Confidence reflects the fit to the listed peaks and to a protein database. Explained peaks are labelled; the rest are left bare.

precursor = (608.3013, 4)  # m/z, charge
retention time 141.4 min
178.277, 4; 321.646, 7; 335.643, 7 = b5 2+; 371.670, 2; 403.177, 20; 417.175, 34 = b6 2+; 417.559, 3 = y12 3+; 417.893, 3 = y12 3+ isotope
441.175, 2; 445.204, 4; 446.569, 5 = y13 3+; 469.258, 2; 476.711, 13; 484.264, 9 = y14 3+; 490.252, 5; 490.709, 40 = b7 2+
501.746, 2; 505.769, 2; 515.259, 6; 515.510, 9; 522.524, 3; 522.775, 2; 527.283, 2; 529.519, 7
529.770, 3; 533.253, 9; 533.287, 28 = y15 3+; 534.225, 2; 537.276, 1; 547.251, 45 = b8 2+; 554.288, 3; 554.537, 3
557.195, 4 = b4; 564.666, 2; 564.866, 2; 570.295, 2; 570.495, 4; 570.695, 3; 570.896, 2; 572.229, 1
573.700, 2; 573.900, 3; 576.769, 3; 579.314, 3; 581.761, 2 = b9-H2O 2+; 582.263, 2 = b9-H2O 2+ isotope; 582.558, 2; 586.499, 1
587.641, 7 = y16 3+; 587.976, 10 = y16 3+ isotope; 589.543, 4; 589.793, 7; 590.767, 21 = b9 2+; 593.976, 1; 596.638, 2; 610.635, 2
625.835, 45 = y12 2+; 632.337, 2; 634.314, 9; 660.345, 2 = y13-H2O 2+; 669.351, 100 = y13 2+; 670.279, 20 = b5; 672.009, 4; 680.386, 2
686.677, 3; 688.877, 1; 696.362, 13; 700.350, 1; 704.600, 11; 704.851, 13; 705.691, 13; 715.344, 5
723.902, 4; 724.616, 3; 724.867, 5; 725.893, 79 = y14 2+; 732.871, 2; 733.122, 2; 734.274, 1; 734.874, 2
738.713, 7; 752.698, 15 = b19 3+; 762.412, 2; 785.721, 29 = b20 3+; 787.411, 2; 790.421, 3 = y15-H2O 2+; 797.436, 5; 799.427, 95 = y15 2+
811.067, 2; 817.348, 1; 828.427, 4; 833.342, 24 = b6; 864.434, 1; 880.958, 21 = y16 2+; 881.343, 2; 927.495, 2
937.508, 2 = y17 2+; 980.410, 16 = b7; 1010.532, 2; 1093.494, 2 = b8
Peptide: VHC[Carbamidomethyl]C[Carbamidomethyl]LYFISPFGHGLRPVDVG
P(correct): 90%
Chemical formula: C111H164N30O28S2
Theoretical neutral mass: 2429.1773 Da
Mass error: -0.5 ppm
Bond coverage: 8 of 20
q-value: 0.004
Precursor neutral mass: 2429.176 Da

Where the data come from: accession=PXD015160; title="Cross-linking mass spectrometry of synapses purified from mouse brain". The sample derives from Mus musculus. The protease used was trypsin. How were the spectra acquired? On LTQ Orbitrap, using CID.